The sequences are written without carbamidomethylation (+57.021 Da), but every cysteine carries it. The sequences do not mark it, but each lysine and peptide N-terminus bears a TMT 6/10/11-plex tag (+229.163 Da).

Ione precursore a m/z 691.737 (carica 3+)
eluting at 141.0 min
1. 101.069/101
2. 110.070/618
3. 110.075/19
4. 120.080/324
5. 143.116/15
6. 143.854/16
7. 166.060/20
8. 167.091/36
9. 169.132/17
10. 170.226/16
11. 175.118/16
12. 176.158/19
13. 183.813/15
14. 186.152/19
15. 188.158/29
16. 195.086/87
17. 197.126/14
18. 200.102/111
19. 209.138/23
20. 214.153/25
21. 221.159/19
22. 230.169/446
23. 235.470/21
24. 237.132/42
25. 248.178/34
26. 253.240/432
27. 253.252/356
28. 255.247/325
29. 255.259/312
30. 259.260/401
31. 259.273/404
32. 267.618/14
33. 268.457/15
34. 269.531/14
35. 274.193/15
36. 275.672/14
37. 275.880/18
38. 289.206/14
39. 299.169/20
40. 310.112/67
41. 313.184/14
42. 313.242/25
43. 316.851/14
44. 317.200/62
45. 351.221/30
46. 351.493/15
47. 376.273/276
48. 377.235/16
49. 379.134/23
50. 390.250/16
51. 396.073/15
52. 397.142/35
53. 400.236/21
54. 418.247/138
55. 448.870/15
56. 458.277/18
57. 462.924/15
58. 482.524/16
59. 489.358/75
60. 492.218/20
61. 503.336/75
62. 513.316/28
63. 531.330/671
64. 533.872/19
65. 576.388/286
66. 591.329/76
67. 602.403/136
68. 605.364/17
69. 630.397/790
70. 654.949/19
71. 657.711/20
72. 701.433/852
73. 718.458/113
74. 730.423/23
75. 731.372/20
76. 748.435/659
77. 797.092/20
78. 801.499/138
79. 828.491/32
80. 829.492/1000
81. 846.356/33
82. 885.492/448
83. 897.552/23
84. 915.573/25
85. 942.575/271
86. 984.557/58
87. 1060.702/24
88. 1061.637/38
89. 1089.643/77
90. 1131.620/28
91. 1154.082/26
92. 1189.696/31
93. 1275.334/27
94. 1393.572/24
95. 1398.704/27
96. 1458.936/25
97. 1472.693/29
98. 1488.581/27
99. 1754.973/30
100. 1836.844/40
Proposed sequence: STLVAQIFVHGDSLK
Probability correct: 99%
Formula: C89[13C]8H159N21[15N]2O26 | Monoisotopic mass: 2072.2036 Da | Share of listed intensity explained: 69% | Bond coverage: 13 of 14 | Protein match: Long-chain-fatty-acid--CoA ligase (MGAL_10B018154, A0A8B6BMF4) | Position in protein: 565-579 | Residues whose order the peaks leave open: G11-D12
Annotated peaks:
829.492  b6
701.433  b5
630.397  b4
531.330  b3
748.435  y5
110.070  imm(H)
885.492  y6
230.169  whole tag
120.080  imm(F)
576.388  y3
376.273  y1
942.575  b7
801.499  a6
418.247  b2
602.403  a4
200.102  int AQ
101.069  imm(Q)
195.086  int HG
1089.643  b8
503.336  a3
489.358  y2
310.112  int HGD
317.200  b1
984.557  y7
237.132  int VH
167.091  int HG-CO
397.142  int HGDS
1131.620  y8
513.316  b3-H2O
730.423  y5-H2O
209.138  int VH-CO
400.236  b2-H2O
299.169  int VAQ
390.250  a2
289.206  a1
313.184  int AQI

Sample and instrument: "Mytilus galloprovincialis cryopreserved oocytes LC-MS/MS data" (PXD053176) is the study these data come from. Organism: Mytilus galloprovincialis. Conditions of this sample: material: oocytes; multiplexed conditions: seawater control, DMSO 1.5 M, ethylene glycol 1.5 M, each cryoprotectant with flash freezing or monitored slow freezing; fraction: 7. Proteolysis was carried out with trypsin. The measurements were made on LTQ Orbitrap Elite.